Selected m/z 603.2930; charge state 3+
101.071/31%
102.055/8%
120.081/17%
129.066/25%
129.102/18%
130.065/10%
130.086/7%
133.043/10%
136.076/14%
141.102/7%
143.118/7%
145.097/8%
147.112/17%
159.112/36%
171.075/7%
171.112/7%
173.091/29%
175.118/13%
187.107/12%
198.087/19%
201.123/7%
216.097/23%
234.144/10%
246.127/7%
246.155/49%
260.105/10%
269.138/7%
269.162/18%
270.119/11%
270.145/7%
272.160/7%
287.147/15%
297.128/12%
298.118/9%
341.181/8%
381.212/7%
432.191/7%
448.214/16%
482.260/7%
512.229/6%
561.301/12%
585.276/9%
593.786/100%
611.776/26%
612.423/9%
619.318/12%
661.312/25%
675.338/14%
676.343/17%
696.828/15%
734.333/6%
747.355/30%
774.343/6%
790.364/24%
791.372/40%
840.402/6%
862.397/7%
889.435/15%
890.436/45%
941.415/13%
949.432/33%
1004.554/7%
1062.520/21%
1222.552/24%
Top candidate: GASVTAVC[Carbamidomethyl]LSQDHTFSK
Chance of being right: 99%
Chemical formula: C76H122N22O27S
Explained intensity: 38%
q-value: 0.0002
Organism: Marchantia polymorpha
Observed mass: 1806.857 Da
Fragment matches:
101.071/31% (a2)
102.055/8% (unassigned)
120.081/17% (imm(F))
129.066/25% (b2)
129.102/18% (y1-18)
130.065/10% (unassigned)
130.086/7% (y1-17)
133.043/10% (imm(C(cam)))
136.076/14% (unassigned)
141.102/7% (unassigned)
143.118/7% (unassigned)
145.097/8% (unassigned)
147.112/17% (y1)
159.112/36% (unassigned)
171.075/7% (unassigned)
171.112/7% (unassigned)
173.091/29% (unassigned)
175.118/13% (unassigned)
187.107/12% (unassigned)
198.087/19% (b3-18)
201.123/7% (unassigned)
216.097/23% (b3)
234.144/10% (y2)
246.127/7% (unassigned)
246.155/49% (unassigned)
260.105/10% (unassigned)
269.138/7% (unassigned)
269.162/18% (unassigned)
270.119/11% (unassigned)
270.145/7% (unassigned)
272.160/7% (VTA internal)
287.147/15% (unassigned)
297.128/12% (unassigned)
298.118/9% (unassigned)
341.181/8% (unassigned)
381.212/7% (y3)
432.191/7% (TAVC[Carbamidomethyl] internal)
448.214/16% (unassigned)
482.260/7% (y4)
512.229/6% (unassigned)
561.301/12% (unassigned)
585.276/9% (unassigned)
593.786/100% (unassigned)
611.776/26% (y10^2)
612.423/9% (unassigned)
619.318/12% (y5)
661.312/25% (y11^2)
675.338/14% (unassigned)
676.343/17% (unassigned)
696.828/15% (y12^2)
734.333/6% (unassigned)
747.355/30% (y13^2)
774.343/6% (unassigned)
790.364/24% (unassigned)
791.372/40% (unassigned)
840.402/6% (y15^2)
862.397/7% (y7)
889.435/15% (unassigned)
890.436/45% (unassigned)
941.415/13% (unassigned)
949.432/33% (y8)
1004.554/7% (unassigned)
1062.520/21% (y9)
1222.552/24% (y10)
Probable co-eluting peptide: QWVDNLSDAR (2+, m/z 602.29): 175.12 [y1], 246.16 [y2], 448.21 [y4], 561.30 [y5], 675.34 [y6], 790.36 [y7], 889.44 [y8]

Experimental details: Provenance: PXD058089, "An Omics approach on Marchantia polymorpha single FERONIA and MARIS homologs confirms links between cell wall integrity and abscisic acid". Taxonomy: Marchantia polymorpha. Sample conditions: run type: fraction series; material: thallus with rhizoids; pooled conditions: Tak-1, Tak-2, Mpfer-1, Mpmri-1; extract: strong cation exchange fractionation; fraction: SCX fraction 6. Digestion enzyme: trypsin. The spectra come from Q Exactive Plus, and fragmentation was by HCD.